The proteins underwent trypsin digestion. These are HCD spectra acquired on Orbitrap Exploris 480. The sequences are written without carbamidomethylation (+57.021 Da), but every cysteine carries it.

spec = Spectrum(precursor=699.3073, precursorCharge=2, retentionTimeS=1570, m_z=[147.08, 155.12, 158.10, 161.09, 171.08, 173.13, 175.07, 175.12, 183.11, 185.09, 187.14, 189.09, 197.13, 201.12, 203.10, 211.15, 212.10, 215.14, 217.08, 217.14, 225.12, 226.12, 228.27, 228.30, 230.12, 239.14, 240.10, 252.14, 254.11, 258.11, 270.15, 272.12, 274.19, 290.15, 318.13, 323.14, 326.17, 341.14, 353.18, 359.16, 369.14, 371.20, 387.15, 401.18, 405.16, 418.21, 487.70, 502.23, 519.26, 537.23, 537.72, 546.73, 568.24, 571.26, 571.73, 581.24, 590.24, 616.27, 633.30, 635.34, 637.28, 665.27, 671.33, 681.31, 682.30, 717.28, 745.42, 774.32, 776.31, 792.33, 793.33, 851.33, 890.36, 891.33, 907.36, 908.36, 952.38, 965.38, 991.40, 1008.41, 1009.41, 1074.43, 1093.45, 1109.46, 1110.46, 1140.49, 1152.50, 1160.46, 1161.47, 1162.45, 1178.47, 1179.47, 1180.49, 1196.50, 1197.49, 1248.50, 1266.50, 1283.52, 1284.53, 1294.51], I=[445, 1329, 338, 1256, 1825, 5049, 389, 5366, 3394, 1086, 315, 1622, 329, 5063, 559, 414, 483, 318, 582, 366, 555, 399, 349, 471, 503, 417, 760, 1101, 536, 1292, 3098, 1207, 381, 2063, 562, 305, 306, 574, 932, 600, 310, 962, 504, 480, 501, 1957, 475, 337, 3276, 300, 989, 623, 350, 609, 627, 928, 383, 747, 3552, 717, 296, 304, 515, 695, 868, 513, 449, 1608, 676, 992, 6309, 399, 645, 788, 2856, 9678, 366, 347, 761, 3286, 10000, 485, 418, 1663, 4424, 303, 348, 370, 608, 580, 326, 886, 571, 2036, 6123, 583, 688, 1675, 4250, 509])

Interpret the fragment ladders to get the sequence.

The 2+ precursor ion, m/z 699.3073, has neutral mass 1396.600 Da.

With water plus a proton (19.018) as the starting point, the y ladder from the C-terminus reads:
y1 175.12: +156.10 = R
y2 290.15: +115.03 = D
y3 418.21: +128.06 = Q
y4 519.26: +101.05 = T
y5 633.30: +114.04 = N
y6 793.33: +160.03 = C(+57.02)
y7 908.36: +115.03 = D
y8 1009.41: +101.05 = T
y9 1110.46: +101.05 = T
y10 1197.49: +87.03 = S
y11 1284.53: +87.04 = S
How far from the last y ion to MH+? 113.08 = L/I

The match is LSSTTDCNTQDR (calculated mass 1396.589 Da). The mass differences alone cannot distinguish L from I.

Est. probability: 0.99
Peak annotations: [(1009.41, "y8"), (908.36, "y7"), (793.33, "y6"), (1197.49, "y10"), (175.12, "y1"), (201.12, "b2"), (173.13, "a2"), (1110.46, "y9"), (1284.53, "y11"), (633.30, "y5"), (183.11, "b2-H2O"), (519.26, "y4"), (270.15, "b3-H2O"), (290.15, "y2"), (418.21, "y3"), (171.08, "int. ST-H2O"), (189.09, "int. ST"), (161.09, "int. ST-CO"), (185.09, "int. TT-H2O"), (371.20, "b4-H2O"), (1179.47, "y10-H2O"), (891.33, "y7-NH3"), (991.40, "y8-H2O"), (616.27, "y5-NH3"), (1266.50, "y11-H2O"), (776.31, "y6-NH3"), (890.36, "y7-H2O"), (546.73, "y9-H2O(2+)"), (217.08, "int. TD"), (318.13, "int. TTD"), (203.10, "int. TT"), (230.12, "int. TQ"), (405.16, "int. STTD"), (212.10, "int. TQ-H2O"), (401.18, "y3-NH3"), (147.08, "int. SS-CO"), (175.07, "int. SS"), (590.24, "y10-H2O(2+)"), (158.10, "y1-NH3"), (502.23, "y4-NH3")]